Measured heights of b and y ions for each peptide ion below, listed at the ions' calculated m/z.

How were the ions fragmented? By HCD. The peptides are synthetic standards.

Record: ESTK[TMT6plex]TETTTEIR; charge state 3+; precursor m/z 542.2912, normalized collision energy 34
175.119 12 y1
217.082 5 b2
288.203 23 y2
310.174 2 y5^2
360.698 2 y6^2
388.721 2 b5^2
417.246 9 y3
453.243 3 b6^2
518.293 27 y4
619.341 42 y5
654.372 25 y9^2
675.387 7 b4
704.896 14 y10^2
720.389 100 y6
748.412 6 y11^2
849.431 30 y7
905.478 3 b6
950.479 22 y8

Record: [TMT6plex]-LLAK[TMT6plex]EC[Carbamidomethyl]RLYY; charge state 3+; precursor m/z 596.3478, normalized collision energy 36
182.081 24 y1
343.254 46 b1
345.145 22 y2
442.820 58 b4^2
456.338 34 b2
507.342 100 b5^2
527.375 12 b3
587.357 31 b6^2
614.330 8 y4
630.834 7 y7^2
666.353 27 y8^2
722.895 83 y9^2
774.360 66 y5
903.403 15 y6
1331.698 7 y8

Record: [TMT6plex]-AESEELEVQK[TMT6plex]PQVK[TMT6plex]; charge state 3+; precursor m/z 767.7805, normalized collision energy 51
301.207 46 b1
302.205 5 y3^2
376.276 45 y1
430.250 56 b2
475.344 27 y2
517.282 33 b3
603.403 8 y3
646.325 69 b4
700.456 32 y4
775.367 100 b5
888.451 31 b6
1017.494 31 b7
1116.562 5 b8

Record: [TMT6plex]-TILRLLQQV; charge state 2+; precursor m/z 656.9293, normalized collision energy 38
246.145 25 y2
331.218 38 b1
357.247 38 b4^2
413.789 12 b5^2
444.302 50 b2
470.331 25 b6^2
534.361 62 b7^2
557.386 38 b3
598.390 100 b8^2
869.557 25 y7
939.655 25 b6
982.641 38 y8
1067.714 25 b7

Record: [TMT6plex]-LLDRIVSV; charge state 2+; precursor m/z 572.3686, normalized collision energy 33
118.086 1 y1
205.118 9 y2
343.254 5 b1
364.237 9 b4^2
420.779 2 b5^2
470.313 8 b6^2
513.829 6 b7^2
571.365 7 b3
573.372 100 y5
801.483 2 y7

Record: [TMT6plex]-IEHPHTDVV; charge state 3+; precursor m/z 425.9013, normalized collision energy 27
118.086 15 y1
217.155 2 y2
305.182 2 b3^2
422.237 7 b5^2
472.297 4 b2
472.761 3 b6^2
530.275 100 b7^2
579.809 24 b8^2
609.356 12 b3

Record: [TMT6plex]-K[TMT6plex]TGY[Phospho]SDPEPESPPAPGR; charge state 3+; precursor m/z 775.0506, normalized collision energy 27
294.218 1 b1^2
329.193 4 y3
344.742 1 b2^2
454.235 6 y9^2
494.767 1 b4^2
497.283 1 y5
538.283 1 b5^2
567.283 3 y11^2
594.336 7 y6
595.797 100 b6^2
681.368 5 y7
708.844 25 b8^2
821.892 5 b10^2
865.408 3 b11^2
907.463 10 y9
997.979 2 b14^2
1133.559 23 y11
1190.586 3 b6
1416.681 2 b8

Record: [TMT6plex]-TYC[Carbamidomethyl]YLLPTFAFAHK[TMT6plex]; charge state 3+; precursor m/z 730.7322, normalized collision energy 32
257.171 7 y2^2
292.690 4 y3^2
366.224 4 y4^2
376.276 14 y1
401.742 3 y5^2
475.276 3 y6^2
513.335 17 y2
525.800 1 y7^2
574.327 15 y8^2
584.372 12 y3
630.869 2 y9^2
654.312 5 b3
687.411 100 y10^2
802.477 8 y5
817.375 13 b4
907.961 1 b13^2
930.459 22 b5
949.546 3 y6
1043.543 29 b6
1050.593 2 y7
1147.646 13 y8
1241.644 2 b8
1459.749 1 b10